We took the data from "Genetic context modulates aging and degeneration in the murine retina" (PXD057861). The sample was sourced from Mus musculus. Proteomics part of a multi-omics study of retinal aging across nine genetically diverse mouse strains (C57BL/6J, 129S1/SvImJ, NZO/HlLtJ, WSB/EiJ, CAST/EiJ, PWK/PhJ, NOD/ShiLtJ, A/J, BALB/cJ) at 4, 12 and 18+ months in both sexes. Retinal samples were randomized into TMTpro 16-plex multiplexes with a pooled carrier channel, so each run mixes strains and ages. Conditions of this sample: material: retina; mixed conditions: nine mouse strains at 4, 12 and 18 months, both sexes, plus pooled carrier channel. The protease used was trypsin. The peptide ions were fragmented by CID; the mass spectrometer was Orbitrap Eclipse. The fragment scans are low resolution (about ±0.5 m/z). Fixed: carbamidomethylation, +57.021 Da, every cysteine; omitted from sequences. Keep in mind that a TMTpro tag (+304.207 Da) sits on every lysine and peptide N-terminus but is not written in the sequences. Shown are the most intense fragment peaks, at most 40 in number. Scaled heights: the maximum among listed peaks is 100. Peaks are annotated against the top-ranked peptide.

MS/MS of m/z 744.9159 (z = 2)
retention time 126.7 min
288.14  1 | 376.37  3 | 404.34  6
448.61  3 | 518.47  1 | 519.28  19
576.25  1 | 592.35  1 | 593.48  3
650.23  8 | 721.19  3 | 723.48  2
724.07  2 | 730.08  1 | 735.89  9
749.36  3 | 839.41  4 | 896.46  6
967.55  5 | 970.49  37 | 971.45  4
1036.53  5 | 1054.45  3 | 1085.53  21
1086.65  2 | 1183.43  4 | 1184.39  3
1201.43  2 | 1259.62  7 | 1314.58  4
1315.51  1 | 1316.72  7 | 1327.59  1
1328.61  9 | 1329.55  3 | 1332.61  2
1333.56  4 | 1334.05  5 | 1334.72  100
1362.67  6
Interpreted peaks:
m/z 288.14: y2 +IR
m/z 593.48: y5 +ASF
m/z 839.41: y7 +VF
m/z 970.49: y8 +M
m/z 1085.53: y9 +D
m/z 404.34: b1 +V
m/z 519.28: b2 +D
m/z 650.23: b3 +M
m/z 749.36: b4 +V
m/z 896.46: b5 +F
m/z 967.55: b6 +A
m/z 1054.45: b7 +S
m/z 1201.43: b8 +F
m/z 1314.58: b9 +I
m/z 723.48: y6-NH3
m/z 1036.53: b7-H2O
m/z 1183.43: b8-H2O
m/z 376.37: a1
m/z 735.89: parent-H2O^2
m/z 971.45: y8+i
m/z 1086.65: y9+i
m/z 1184.39: b8-H2O+i
m/z 1315.51: b9+i
Candidate sequences:
  VDMVFASFIR: 99%
Modifications: only the fixed ones
Chemical formula: C63[13C]7H110N14[15N]2O17S
Theoretical neutral mass: 1487.8131 Da
Cleavages seen: 9 of 9
Organism: Mus musculus
Observed mass: 1487.817 Da
Specificity: one end was not made by the enzyme
Order taken from the database: none